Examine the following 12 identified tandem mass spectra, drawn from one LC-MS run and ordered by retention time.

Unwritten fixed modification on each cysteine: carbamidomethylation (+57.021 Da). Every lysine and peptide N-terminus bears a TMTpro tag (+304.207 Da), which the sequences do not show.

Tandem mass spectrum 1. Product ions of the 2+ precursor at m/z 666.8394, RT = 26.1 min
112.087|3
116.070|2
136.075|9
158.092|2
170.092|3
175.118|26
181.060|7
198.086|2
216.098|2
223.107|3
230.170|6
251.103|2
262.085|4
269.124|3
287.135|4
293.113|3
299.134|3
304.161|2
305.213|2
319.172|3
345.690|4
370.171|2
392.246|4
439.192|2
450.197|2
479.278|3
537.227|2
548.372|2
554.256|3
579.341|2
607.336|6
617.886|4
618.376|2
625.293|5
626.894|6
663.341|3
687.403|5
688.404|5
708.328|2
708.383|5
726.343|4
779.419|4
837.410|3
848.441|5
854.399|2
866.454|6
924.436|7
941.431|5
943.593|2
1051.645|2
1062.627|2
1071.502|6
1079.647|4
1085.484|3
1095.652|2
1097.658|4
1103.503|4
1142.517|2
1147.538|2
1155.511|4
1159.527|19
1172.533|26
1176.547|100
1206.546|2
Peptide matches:
#1 SSQTASYER - 0.99
Mods: only the fixed ones | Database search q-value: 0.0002 | Observed mass: 1331.664 Da | Order taken from the database: none
Assignments:
112.087|3 R-NH3 immonium
116.070|2 ?
136.075|9 Y immonium
158.092|2 y1-NH3
170.092|3 ?
175.118|26 y1
181.060|7 ?
198.086|2 ?
216.098|2 ?
223.107|3 ?
230.170|6 ?
251.103|2 ?
262.085|4 ?
269.124|3 ?
287.135|4 y2-NH3
293.113|3 ?
299.134|3 ?
304.161|2 y2
305.213|2 tag ion
319.172|3 ?
345.690|4 ?
370.171|2 ?
392.246|4 b1
439.192|2 ?
450.197|2 y3-NH3
479.278|3 b2
537.227|2 y4-NH3
548.372|2 ?
554.256|3 y4
579.341|2 a3
607.336|6 b3
617.886|4 ?
618.376|2 ?
625.293|5 y5
626.894|6 ?
663.341|3 ?
687.403|5 ?
688.404|5 ?
708.328|2 y6-H2O
708.383|5 b4
726.343|4 y6
779.419|4 b5
837.410|3 ?
848.441|5 b6-H2O
854.399|2 y7
866.454|6 b6
924.436|7 ?
941.431|5 y8
943.593|2 ?
1051.645|2 ?
1062.627|2 ?
1071.502|6 ?
1079.647|4 ?
1085.484|3 ?
1095.652|2 ?
1097.658|4 ?
1103.503|4 ?
1142.517|2 ?
1147.538|2 ?
1155.511|4 ?
1159.527|19 ?
1172.533|26 ?
1176.547|100 ?
1206.546|2 ?

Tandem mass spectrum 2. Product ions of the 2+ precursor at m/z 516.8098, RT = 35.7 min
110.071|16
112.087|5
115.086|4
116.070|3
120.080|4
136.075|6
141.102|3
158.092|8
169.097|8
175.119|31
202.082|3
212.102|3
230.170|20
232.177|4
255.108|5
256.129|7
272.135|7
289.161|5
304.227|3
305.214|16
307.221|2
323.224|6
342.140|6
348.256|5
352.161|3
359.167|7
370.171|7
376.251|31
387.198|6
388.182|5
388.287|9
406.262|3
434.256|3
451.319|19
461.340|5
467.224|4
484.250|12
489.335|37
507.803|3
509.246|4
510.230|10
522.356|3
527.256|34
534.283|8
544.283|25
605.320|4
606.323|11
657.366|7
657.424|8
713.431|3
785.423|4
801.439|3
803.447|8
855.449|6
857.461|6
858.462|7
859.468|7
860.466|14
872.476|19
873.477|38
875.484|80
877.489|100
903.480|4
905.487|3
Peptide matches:
#1 AIPASNR - 0.98
Mods: only the fixed ones | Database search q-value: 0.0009 | Observed mass: 1031.605 Da | Order taken from the database: P3-A4
Assignments:
110.071|16 ?
112.087|5 R-NH3 immonium
115.086|4 ?
116.070|3 ?
120.080|4 ?
136.075|6 ?
141.102|3 ?
158.092|8 y1-NH3
169.097|8 ?
175.119|31 y1
202.082|3 ?
212.102|3 ?
230.170|20 ?
232.177|4 ?
255.108|5 ?
256.129|7 int(PAS)
272.135|7 y2-NH3
289.161|5 y2
304.227|3 ?
305.214|16 tag ion
307.221|2 ?
323.224|6 ?
342.140|6 ?
348.256|5 a1
352.161|3 ?
359.167|7 y3-NH3
370.171|7 int(PASN)
376.251|31 b1
387.198|6 ?
388.182|5 ?
388.287|9 ?
406.262|3 ?
434.256|3 ?
451.319|19 ?
461.340|5 a2
467.224|4 ?
484.250|12 ?
489.335|37 b2
507.803|3 precursor-H2O++
509.246|4 ?
510.230|10 ?
522.356|3 ?
527.256|34 y5-NH3
534.283|8 ?
544.283|25 y5
605.320|4 ?
606.323|11 ?
657.366|7 y6
657.424|8 b4
713.431|3 ?
785.423|4 ?
801.439|3 ?
803.447|8 ?
855.449|6 ?
857.461|6 ?
858.462|7 ?
859.468|7 ?
860.466|14 ?
872.476|19 ?
873.477|38 ?
875.484|80 ?
877.489|100 ?
903.480|4 ?
905.487|3 ?

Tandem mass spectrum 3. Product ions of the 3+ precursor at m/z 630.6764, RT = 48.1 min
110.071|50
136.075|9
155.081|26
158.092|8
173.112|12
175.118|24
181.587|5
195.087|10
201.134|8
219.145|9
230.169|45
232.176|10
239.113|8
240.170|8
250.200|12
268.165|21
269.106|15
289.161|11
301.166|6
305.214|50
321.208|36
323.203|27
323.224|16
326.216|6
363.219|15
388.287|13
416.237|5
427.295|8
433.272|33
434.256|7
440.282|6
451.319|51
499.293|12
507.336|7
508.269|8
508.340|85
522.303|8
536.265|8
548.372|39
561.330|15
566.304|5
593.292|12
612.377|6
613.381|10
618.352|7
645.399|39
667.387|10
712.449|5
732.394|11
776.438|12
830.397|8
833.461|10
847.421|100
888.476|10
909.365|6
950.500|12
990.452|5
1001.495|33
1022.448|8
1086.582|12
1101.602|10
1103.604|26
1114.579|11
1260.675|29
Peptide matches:
#1 QQGGGDPGLMHGK - 0.99
Mods: only the fixed ones | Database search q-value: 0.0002 | Observed mass: 1889.007 Da | Order taken from the database: P7-G8
Assignments:
110.071|50 H immonium
136.075|9 ?
155.081|26 int(PG)
158.092|8 ?
173.112|12 ?
175.118|24 ?
181.587|5 ?
195.087|10 int(HG)
201.134|8 ?
219.145|9 ?
230.169|45 ?
232.176|10 ?
239.113|8 ?
240.170|8 ?
250.200|12 ?
268.165|21 int(PGL)
269.106|15 int(MH)
289.161|11 ?
301.166|6 ?
305.214|50 tag ion
321.208|36 ?
323.203|27 y3++
323.224|16 ?
326.216|6 ?
363.219|15 ?
388.287|13 ?
416.237|5 ?
427.295|8 ?
433.272|33 b1
434.256|7 ?
440.282|6 ?
451.319|51 y1
499.293|12 ?
507.336|7 ?
508.269|8 ?
508.340|85 y2
522.303|8 y7++
536.265|8 int(PGLMH)
548.372|39 ?
561.330|15 b2
566.304|5 ?
593.292|12 ?
612.377|6 ?
613.381|10 ?
618.352|7 b3
645.399|39 y3
667.387|10 ?
712.449|5 ?
732.394|11 b5
776.438|12 y4
830.397|8 b6-NH3
833.461|10 ?
847.421|100 b6
888.476|10 ?
909.365|6 ?
950.500|12 ?
990.452|5 ?
1001.495|33 b8
1022.448|8 ?
1086.582|12 a9
1101.602|10 ?
1103.604|26 ?
1114.579|11 b9
1260.675|29 ?

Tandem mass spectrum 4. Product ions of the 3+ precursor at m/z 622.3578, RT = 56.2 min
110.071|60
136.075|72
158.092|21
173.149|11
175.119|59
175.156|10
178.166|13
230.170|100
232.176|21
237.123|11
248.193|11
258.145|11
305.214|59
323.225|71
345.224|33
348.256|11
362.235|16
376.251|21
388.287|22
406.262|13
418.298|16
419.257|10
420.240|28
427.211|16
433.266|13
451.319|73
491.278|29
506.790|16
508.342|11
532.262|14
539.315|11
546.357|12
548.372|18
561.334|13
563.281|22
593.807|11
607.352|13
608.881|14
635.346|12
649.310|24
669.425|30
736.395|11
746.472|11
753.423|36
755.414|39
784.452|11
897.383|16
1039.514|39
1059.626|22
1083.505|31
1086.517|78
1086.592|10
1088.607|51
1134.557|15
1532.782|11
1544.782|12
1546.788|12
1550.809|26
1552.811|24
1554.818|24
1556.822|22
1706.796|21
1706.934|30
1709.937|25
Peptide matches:
#1 DNDKDAFK - 0.90
Mods: only the fixed ones | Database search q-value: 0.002 | Observed mass: 1864.052 Da | Order taken from the database: N2-D3, A6-F7
Assignments:
110.071|60 ?
136.075|72 ?
158.092|21 ?
173.149|11 ?
175.119|59 ?
175.156|10 ?
178.166|13 ?
230.170|100 ?
232.176|21 ?
237.123|11 ?
248.193|11 ?
258.145|11 ?
305.214|59 tag ion
323.225|71 ?
345.224|33 ?
348.256|11 ?
362.235|16 ?
376.251|21 ?
388.287|22 ?
406.262|13 ?
418.298|16 ?
419.257|10 ?
420.240|28 b1
427.211|16 ?
433.266|13 ?
451.319|73 y1
491.278|29 ?
506.790|16 ?
508.342|11 ?
532.262|14 ?
539.315|11 ?
546.357|12 ?
548.372|18 ?
561.334|13 ?
563.281|22 ?
593.807|11 ?
607.352|13 ?
608.881|14 y5++
635.346|12 ?
649.310|24 b3
669.425|30 y3
736.395|11 ?
746.472|11 ?
753.423|36 ?
755.414|39 ?
784.452|11 y4
897.383|16 ?
1039.514|39 ?
1059.626|22 ?
1083.505|31 ?
1086.517|78 ?
1086.592|10 ?
1088.607|51 ?
1134.557|15 ?
1532.782|11 ?
1544.782|12 ?
1546.788|12 ?
1550.809|26 ?
1552.811|24 ?
1554.818|24 ?
1556.822|22 ?
1706.796|21 ?
1706.934|30 ?
1709.937|25 ?

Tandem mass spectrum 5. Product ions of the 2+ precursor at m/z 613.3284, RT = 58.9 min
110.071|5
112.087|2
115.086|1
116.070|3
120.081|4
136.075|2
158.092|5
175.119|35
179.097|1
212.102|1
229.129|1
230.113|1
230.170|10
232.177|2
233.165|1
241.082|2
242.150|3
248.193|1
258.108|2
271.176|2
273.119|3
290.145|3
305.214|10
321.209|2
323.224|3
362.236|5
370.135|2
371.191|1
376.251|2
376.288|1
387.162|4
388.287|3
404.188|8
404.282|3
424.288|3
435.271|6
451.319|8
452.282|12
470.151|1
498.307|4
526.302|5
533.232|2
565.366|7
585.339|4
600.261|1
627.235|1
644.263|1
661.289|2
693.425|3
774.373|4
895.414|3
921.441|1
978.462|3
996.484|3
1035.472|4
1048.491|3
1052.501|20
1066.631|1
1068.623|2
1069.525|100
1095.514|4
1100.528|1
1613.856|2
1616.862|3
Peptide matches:
#1 FLQENDR - 0.99
Mods: only the fixed ones | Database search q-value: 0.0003 | Observed mass: 1224.642 Da | Order taken from the database: none
Assignments:
110.071|5 ?
112.087|2 R-NH3 immonium
115.086|1 ?
116.070|3 ?
120.081|4 F immonium
136.075|2 ?
158.092|5 y1-NH3
175.119|35 y1
179.097|1 ?
212.102|1 ?
229.129|1 ?
230.113|1 ?
230.170|10 ?
232.177|2 ?
233.165|1 ?
241.082|2 ?
242.150|3 ?
248.193|1 ?
258.108|2 ?
271.176|2 ?
273.119|3 y2-NH3
290.145|3 y2
305.214|10 tag ion
321.209|2 ?
323.224|3 ?
362.236|5 ?
370.135|2 ?
371.191|1 int(LQE)
376.251|2 ?
376.288|1 ?
387.162|4 y3-NH3
388.287|3 ?
404.188|8 y3
404.282|3 ?
424.288|3 a1
435.271|6 ?
451.319|8 ?
452.282|12 b1
470.151|1 ?
498.307|4 ?
526.302|5 ?
533.232|2 y4
565.366|7 b2
585.339|4 ?
600.261|1 ?
627.235|1 ?
644.263|1 y5-NH3
661.289|2 y5
693.425|3 b3
774.373|4 y6
895.414|3 ?
921.441|1 ?
978.462|3 ?
996.484|3 ?
1035.472|4 ?
1048.491|3 ?
1052.501|20 ?
1066.631|1 ?
1068.623|2 ?
1069.525|100 ?
1095.514|4 ?
1100.528|1 ?
1613.856|2 ?
1616.862|3 ?

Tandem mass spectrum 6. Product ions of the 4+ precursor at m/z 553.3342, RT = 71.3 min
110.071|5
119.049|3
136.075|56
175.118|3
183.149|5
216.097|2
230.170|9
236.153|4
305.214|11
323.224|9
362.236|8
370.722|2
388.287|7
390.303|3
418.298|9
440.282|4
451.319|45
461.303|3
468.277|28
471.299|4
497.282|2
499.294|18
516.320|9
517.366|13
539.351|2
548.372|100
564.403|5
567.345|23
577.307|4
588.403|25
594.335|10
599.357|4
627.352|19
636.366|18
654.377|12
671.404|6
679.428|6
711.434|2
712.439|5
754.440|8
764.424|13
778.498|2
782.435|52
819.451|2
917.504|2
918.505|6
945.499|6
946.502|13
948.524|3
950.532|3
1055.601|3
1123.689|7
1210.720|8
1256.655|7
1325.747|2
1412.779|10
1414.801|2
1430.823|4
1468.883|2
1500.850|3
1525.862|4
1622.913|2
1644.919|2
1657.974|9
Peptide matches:
#1 IVAPISDSPKPPPQR - 0.99
Mods: only the fixed ones | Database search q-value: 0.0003 | Observed mass: 2209.308 Da | Order taken from the database: P9-K10, P12-Q14
Assignments:
110.071|5 ?
119.049|3 ?
136.075|56 ?
175.118|3 y1
183.149|5 ?
216.097|2 ?
230.170|9 ?
236.153|4 ?
305.214|11 tag ion
323.224|9 ?
362.236|8 ?
370.722|2 ?
388.287|7 ?
390.303|3 a1
418.298|9 b1
440.282|4 ?
451.319|45 ?
461.303|3 ?
468.277|28 ?
471.299|4 ?
497.282|2 y4
499.294|18 ?
516.320|9 ?
517.366|13 b2
539.351|2 ?
548.372|100 ?
564.403|5 ?
567.345|23 ?
577.307|4 y5-NH3
588.403|25 b3
594.335|10 y5
599.357|4 ?
627.352|19 ?
636.366|18 ?
654.377|12 y9-H2O++
671.404|6 ?
679.428|6 ?
711.434|2 ?
712.439|5 ?
754.440|8 ?
764.424|13 ?
778.498|2 ?
782.435|52 ?
819.451|2 ?
917.504|2 ?
918.505|6 ?
945.499|6 ?
946.502|13 ?
948.524|3 ?
950.532|3 ?
1055.601|3 ?
1123.689|7 y7
1210.720|8 y8
1256.655|7 ?
1325.747|2 y9
1412.779|10 y10
1414.801|2 ?
1430.823|4 ?
1468.883|2 ?
1500.850|3 ?
1525.862|4 y11
1622.913|2 y12
1644.919|2 ?
1657.974|9 ?

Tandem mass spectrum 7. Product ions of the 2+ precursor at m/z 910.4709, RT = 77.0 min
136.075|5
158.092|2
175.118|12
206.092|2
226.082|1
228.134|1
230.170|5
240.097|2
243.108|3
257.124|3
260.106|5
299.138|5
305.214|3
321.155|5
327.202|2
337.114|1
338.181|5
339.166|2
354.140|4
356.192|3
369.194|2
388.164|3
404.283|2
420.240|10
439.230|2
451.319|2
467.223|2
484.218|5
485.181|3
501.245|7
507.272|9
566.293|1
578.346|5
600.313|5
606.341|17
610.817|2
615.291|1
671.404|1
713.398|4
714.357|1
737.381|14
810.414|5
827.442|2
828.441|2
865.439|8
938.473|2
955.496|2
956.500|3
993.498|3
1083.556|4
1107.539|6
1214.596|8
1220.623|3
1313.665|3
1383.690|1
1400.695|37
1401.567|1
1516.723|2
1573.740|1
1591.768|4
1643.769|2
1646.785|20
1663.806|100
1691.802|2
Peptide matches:
#1 DSVMQQNLVYYR - 0.99
Mods: only the fixed ones | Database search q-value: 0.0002 | Observed mass: 1818.927 Da | Order taken from the database: none
Assignments:
136.075|5 Y immonium
158.092|2 y1-NH3
175.118|12 y1
206.092|2 ?
226.082|1 ?
228.134|1 int(NL)
230.170|5 ?
240.097|2 ?
243.108|3 int(QN)
257.124|3 int(QQ)
260.106|5 int(MQ)
299.138|5 ?
305.214|3 tag ion
321.155|5 y2-NH3
327.202|2 int(NLV)
337.114|1 ?
338.181|5 y2
339.166|2 ?
354.140|4 ?
356.192|3 int(QNL)
369.194|2 ?
388.164|3 int(MQQ)
404.283|2 ?
420.240|10 b1
439.230|2 ?
451.319|2 ?
467.223|2 ?
484.218|5 y3-NH3
485.181|3 ?
501.245|7 y3
507.272|9 b2
566.293|1 ?
578.346|5 a3
600.313|5 y4
606.341|17 b3
610.817|2 ?
615.291|1 ?
671.404|1 ?
713.398|4 y5
714.357|1 ?
737.381|14 b4
810.414|5 y6-NH3
827.442|2 y6
828.441|2 ?
865.439|8 b5
938.473|2 y7-NH3
955.496|2 y7
956.500|3 ?
993.498|3 b6
1083.556|4 y8
1107.539|6 b7
1214.596|8 y9
1220.623|3 b8
1313.665|3 y10
1383.690|1 ?
1400.695|37 y11
1401.567|1 ?
1516.723|2 ?
1573.740|1 ?
1591.768|4 ?
1643.769|2 ?
1646.785|20 ?
1663.806|100 ?
1691.802|2 ?

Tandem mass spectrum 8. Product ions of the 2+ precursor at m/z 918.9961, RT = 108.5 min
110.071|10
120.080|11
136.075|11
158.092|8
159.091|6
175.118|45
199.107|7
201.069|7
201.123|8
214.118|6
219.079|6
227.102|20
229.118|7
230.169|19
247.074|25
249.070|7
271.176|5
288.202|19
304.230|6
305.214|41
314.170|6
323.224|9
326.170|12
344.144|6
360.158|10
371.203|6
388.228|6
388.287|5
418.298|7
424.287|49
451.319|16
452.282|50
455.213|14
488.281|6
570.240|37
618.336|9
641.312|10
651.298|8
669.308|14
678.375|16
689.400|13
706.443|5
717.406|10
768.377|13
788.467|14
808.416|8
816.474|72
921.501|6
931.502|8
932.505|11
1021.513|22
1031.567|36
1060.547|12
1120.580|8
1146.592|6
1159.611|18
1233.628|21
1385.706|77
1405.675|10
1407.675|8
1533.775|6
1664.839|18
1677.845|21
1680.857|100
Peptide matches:
#1 FPEVEDVVMVNVR - 0.99
Mods: only the fixed ones | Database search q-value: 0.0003 | Observed mass: 1835.978 Da | Order taken from the database: P2-E3, M9-V10, N11-V12
Assignments:
110.071|10 ?
120.080|11 F immonium
136.075|11 ?
158.092|8 y1-NH3
159.091|6 ?
175.118|45 y1
199.107|7 ?
201.069|7 ?
201.123|8 ?
214.118|6 ?
219.079|6 ?
227.102|20 ?
229.118|7 ?
230.169|19 ?
247.074|25 ?
249.070|7 ?
271.176|5 ?
288.202|19 ?
304.230|6 ?
305.214|41 tag ion
314.170|6 int(DVV)
323.224|9 ?
326.170|12 int(PEV)
344.144|6 int(VED)
360.158|10 ?
371.203|6 y3-NH3
388.228|6 y3
388.287|5 ?
418.298|7 ?
424.287|49 a1
451.319|16 ?
452.282|50 b1
455.213|14 int(PEVE)
488.281|6 ?
570.240|37 int(PEVED)
618.336|9 y5
641.312|10 ?
651.298|8 ?
669.308|14 int(PEVEDV)
678.375|16 b3
689.400|13 ?
706.443|5 ?
717.406|10 y6
768.377|13 ?
788.467|14 ?
808.416|8 ?
816.474|72 y7
921.501|6 ?
931.502|8 y8
932.505|11 ?
1021.513|22 b6
1031.567|36 ?
1060.547|12 y9
1120.580|8 b7
1146.592|6 ?
1159.611|18 y10
1233.628|21 ?
1385.706|77 y12
1405.675|10 ?
1407.675|8 ?
1533.775|6 ?
1664.839|18 ?
1677.845|21 ?
1680.857|100 ?

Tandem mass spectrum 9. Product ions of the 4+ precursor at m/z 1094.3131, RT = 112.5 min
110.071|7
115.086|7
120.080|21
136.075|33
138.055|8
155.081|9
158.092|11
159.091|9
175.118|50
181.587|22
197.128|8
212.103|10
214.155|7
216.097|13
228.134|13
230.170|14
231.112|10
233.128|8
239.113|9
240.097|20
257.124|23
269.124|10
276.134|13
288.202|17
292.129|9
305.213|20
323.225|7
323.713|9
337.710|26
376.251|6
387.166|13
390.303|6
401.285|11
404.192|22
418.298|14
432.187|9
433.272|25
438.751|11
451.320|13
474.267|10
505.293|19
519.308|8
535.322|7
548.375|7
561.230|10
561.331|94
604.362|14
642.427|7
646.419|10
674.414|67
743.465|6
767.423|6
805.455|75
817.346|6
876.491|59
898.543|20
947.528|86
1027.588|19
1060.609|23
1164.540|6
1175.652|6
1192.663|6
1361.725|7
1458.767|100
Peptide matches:
#1 QQIMAALNSQTAVQFQQYAAQQYPGNYEQQQILIR - 0.90
Mods: only the fixed ones | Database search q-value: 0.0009 | Observed mass: 4373.223 Da | Order taken from the database: N8-Y23, G25-Y27, Q31-I32
Assignments:
110.071|7 ?
115.086|7 ?
120.080|21 F immonium
136.075|33 Y immonium
138.055|8 ?
155.081|9 int(PG)
158.092|11 y1-NH3
159.091|9 ?
175.118|50 y1
181.587|22 ?
197.128|8 ?
212.103|10 ?
214.155|7 ?
216.097|13 int(SQ)
228.134|13 int(LN)
230.170|14 ?
231.112|10 ?
233.128|8 ?
239.113|9 ?
240.097|20 ?
257.124|23 int(QQ)
269.124|10 int(PGN)
276.134|13 int(QF)
288.202|17 y2
292.129|9 int(QY)
305.213|20 tag ion
323.225|7 ?
323.713|9 ?
337.710|26 ?
376.251|6 ?
387.166|13 ?
390.303|6 ?
401.285|11 y3
404.192|22 int(QFQ)
418.298|14 ?
432.187|9 int(YPGN)
433.272|25 b1
438.751|11 ?
451.320|13 ?
474.267|10 ?
505.293|19 y8-H2O++
519.308|8 ?
535.322|7 ?
548.375|7 ?
561.230|10 int(PGNYE)
561.331|94 b2
604.362|14 ?
642.427|7 y5
646.419|10 a3
674.414|67 b3
743.465|6 ?
767.423|6 ?
805.455|75 b4
817.346|6 ?
876.491|59 b5
898.543|20 y7
947.528|86 b6
1027.588|19 y8
1060.609|23 b7
1164.540|6 ?
1175.652|6 ?
1192.663|6 ?
1361.725|7 y11
1458.767|100 y12

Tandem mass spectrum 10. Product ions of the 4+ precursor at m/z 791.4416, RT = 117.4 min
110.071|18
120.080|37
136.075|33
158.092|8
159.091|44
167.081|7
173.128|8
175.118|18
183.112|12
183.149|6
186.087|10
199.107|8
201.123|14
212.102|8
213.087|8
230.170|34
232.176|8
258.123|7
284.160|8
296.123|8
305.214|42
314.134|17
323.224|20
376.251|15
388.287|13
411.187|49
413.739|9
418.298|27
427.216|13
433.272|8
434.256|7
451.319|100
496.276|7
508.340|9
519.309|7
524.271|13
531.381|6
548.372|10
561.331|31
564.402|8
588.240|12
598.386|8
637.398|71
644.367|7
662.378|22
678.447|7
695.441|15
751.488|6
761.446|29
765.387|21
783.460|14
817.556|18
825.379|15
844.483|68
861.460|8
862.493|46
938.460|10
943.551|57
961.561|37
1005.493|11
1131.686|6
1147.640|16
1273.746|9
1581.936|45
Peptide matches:
#1 AGQTVTVWAANAGVTASPPTDLIWK - 0.90
Mods: only the fixed ones | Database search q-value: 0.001 | Observed mass: 3161.737 Da | Order taken from the database: A9-S17, P18-I23
Assignments:
110.071|18 ?
120.080|37 ?
136.075|33 ?
158.092|8 int(GQ-CO)
159.091|44 W immonium
167.081|7 ?
173.128|8 int(TV-CO)
175.118|18 ?
183.112|12 int(TV-H2O)
183.149|6 ?
186.087|10 int(GQ)
199.107|8 int(PT)
201.123|14 int(TV)
212.102|8 ?
213.087|8 ?
230.170|34 ?
232.176|8 ?
258.123|7 int(WA)
284.160|8 ?
296.123|8 int(PTD-H2O)
305.214|42 tag ion
314.134|17 int(PTD)
323.224|20 ?
376.251|15 b1
388.287|13 ?
411.187|49 int(PPTD)
413.739|9 ?
418.298|27 ?
427.216|13 int(PTDL)
433.272|8 b2
434.256|7 ?
451.319|100 y1
496.276|7 ?
508.340|9 ?
519.309|7 ?
524.271|13 int(PPTDL)
531.381|6 ?
548.372|10 ?
561.331|31 b3
564.402|8 ?
588.240|12 ?
598.386|8 ?
637.398|71 y2
644.367|7 b4-H2O
662.378|22 b4
678.447|7 ?
695.441|15 ?
751.488|6 ?
761.446|29 b5
765.387|21 ?
783.460|14 ?
817.556|18 ?
825.379|15 ?
844.483|68 b6-H2O
861.460|8 ?
862.493|46 b6
938.460|10 ?
943.551|57 b7-H2O
961.561|37 b7
1005.493|11 ?
1131.686|6 ?
1147.640|16 b8
1273.746|9 y8
1581.936|45 ?

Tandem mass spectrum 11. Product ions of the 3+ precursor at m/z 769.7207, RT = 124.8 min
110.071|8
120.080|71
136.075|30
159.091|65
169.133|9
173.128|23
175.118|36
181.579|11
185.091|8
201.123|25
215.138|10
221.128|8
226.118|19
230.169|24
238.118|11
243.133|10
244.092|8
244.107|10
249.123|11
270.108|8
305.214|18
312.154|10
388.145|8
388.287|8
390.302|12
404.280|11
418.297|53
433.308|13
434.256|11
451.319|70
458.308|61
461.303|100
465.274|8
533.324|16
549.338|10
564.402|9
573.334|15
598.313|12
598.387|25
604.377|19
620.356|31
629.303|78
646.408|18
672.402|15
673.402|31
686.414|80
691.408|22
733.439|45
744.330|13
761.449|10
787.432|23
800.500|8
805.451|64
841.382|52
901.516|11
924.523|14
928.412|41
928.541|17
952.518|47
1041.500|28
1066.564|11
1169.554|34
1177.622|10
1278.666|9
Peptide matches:
#1 LWSNFWGALSPDGYYAR - 0.99
Mods: only the fixed ones | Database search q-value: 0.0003 | Observed mass: 2306.140 Da | Order taken from the database: G7-A8, G13-A16
Assignments:
110.071|8 ?
120.080|71 F immonium
136.075|30 Y immonium
159.091|65 W immonium
169.133|9 ?
173.128|23 int(LS-CO)
175.118|36 y1
181.579|11 ?
185.091|8 int(SP)
201.123|25 int(LS)
215.138|10 ?
221.128|8 ?
226.118|19 ?
230.169|24 ?
238.118|11 ?
243.133|10 ?
244.092|8 ?
244.107|10 int(WG)
249.123|11 ?
270.108|8 int(PDG)
305.214|18 tag ion
312.154|10 ?
388.145|8 ?
388.287|8 ?
390.302|12 a1
404.280|11 ?
418.297|53 b1
433.308|13 ?
434.256|11 ?
451.319|70 ?
458.308|61 ?
461.303|100 ?
465.274|8 ?
533.324|16 ?
549.338|10 ?
564.402|9 ?
573.334|15 ?
598.313|12 ?
598.387|25 ?
604.377|19 b2
620.356|31 ?
629.303|78 y5
646.408|18 ?
672.402|15 ?
673.402|31 b3-H2O
686.414|80 ?
691.408|22 b3
733.439|45 ?
744.330|13 y6
761.449|10 ?
787.432|23 ?
800.500|8 ?
805.451|64 b4
841.382|52 y7
901.516|11 ?
924.523|14 a5
928.412|41 y8
928.541|17 ?
952.518|47 b5
1041.500|28 y9
1066.564|11 ?
1169.554|34 y11
1177.622|10 ?
1278.666|9 ?

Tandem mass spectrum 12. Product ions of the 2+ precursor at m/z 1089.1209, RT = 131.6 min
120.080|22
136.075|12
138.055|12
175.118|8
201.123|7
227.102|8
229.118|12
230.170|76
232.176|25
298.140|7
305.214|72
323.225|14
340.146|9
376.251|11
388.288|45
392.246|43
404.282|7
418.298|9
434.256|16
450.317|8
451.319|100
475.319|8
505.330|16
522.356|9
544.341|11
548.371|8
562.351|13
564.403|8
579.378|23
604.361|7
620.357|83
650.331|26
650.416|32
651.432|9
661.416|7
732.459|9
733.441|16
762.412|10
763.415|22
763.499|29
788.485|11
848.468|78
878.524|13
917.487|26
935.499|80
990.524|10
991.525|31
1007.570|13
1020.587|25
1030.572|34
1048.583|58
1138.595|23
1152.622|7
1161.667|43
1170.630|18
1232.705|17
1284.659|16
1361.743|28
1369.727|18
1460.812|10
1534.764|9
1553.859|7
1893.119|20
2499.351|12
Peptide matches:
#1 ESEIIDFFLGASLK - 0.99
Mods: only the fixed ones | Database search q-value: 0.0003 | Observed mass: 2176.227 Da | Order taken from the database: S2-E3, I5-D6, F8-A11
Assignments:
120.080|22 F immonium
136.075|12 ?
138.055|12 ?
175.118|8 ?
201.123|7 ?
227.102|8 ?
229.118|12 ?
230.170|76 ?
232.176|25 ?
298.140|7 ?
305.214|72 tag ion
323.225|14 ?
340.146|9 ?
376.251|11 ?
388.288|45 ?
392.246|43 ?
404.282|7 ?
418.298|9 ?
434.256|16 b1
450.317|8 ?
451.319|100 y1
475.319|8 ?
505.330|16 ?
522.356|9 ?
544.341|11 ?
548.371|8 ?
562.351|13 ?
564.403|8 y2
579.378|23 ?
604.361|7 ?
620.357|83 ?
650.331|26 b3
650.416|32 ?
651.432|9 y3
661.416|7 ?
732.459|9 ?
733.441|16 ?
762.412|10 ?
763.415|22 b4
763.499|29 ?
788.485|11 ?
848.468|78 ?
878.524|13 ?
917.487|26 ?
935.499|80 ?
990.524|10 ?
991.525|31 b6
1007.570|13 ?
1020.587|25 ?
1030.572|34 ?
1048.583|58 ?
1138.595|23 b7
1152.622|7 ?
1161.667|43 ?
1170.630|18 ?
1232.705|17 ?
1284.659|16 ?
1361.743|28 ?
1369.727|18 ?
1460.812|10 ?
1534.764|9 ?
1553.859|7 ?
1893.119|20 ?
2499.351|12 ?
Further peaks fit a co-eluting peptide: SLDLDSIIAEVKAQYEDIAQK (3+), giving 505.33 b2, 579.38 y2, 620.36 b3, 650.42 y3, 733.44 b4, 763.50 y4, 848.47 b5, 878.52 y5, 935.50 b6, 1007.57 y6, 1048.58 b7, 1161.67 b8, 1170.63 y7, 1232.71 b9, 1361.74 b10, 1369.73 y9, 1460.81 b11, 1893.12 b12, 2499.35 b17

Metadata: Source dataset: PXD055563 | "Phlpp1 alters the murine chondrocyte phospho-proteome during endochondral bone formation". Species sampled: Mus musculus. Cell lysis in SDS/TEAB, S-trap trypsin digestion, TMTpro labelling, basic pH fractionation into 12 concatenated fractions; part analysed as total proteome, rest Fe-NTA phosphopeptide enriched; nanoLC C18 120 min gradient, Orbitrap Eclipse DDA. Sample conditions: material: chondrocytes; extract: total protein (unenriched); fraction: 02. Proteins were subjected to digestion with trypsin.